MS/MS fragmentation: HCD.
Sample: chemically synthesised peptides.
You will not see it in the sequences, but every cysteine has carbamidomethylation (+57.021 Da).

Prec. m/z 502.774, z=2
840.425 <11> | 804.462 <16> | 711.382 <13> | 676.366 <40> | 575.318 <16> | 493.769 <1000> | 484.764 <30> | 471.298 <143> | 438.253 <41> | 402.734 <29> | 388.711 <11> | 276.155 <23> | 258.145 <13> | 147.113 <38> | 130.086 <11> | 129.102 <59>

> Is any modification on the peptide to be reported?
No modifications to list.

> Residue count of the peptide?
8 residues.

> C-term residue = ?
Lysine, K.

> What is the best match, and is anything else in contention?
EAKTWIEK (very strong)

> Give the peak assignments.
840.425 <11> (b7-18) | 804.462 <16> (y6) | 711.382 <13> (b6-18) | 676.366 <40> (y5) | 575.318 <16> (y4) | 493.769 <1000> (precursor-18^2) | 484.764 <30> (none) | 471.298 <143> (none) | 438.253 <41> (y7^2) | 402.734 <29> (y6^2) | 388.711 <11> (none) | 276.155 <23> (y2) | 258.145 <13> (y2-18) | 147.113 <38> (y1) | 130.086 <11> (y1-17) | 129.102 <59> (y1-18)

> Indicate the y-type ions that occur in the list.
y1, y2, y4, y5, y6 and y7.

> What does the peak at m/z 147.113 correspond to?
m/z 147.113 = y1; the last residue (K), charge 1+.